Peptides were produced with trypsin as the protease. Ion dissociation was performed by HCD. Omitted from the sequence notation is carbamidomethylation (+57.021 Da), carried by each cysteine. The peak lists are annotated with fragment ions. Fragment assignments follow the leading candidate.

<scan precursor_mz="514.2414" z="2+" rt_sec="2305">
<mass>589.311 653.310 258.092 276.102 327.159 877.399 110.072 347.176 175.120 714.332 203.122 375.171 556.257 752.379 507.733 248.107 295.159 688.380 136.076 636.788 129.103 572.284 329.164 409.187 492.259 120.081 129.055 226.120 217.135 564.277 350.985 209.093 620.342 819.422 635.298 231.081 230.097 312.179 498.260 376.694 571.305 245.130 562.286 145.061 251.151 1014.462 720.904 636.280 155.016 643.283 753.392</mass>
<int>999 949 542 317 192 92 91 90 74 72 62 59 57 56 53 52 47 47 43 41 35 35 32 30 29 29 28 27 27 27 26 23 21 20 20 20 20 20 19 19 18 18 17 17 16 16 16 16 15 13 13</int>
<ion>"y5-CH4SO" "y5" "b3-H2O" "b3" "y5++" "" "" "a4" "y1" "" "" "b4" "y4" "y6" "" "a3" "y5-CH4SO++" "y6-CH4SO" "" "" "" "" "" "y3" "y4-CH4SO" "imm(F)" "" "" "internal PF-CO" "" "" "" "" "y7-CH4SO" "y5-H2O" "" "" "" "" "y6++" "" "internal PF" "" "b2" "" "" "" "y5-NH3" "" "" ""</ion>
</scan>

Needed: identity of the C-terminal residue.
Arginine (R)

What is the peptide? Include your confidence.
{"GSMVPFSM(ox)R": "very high"}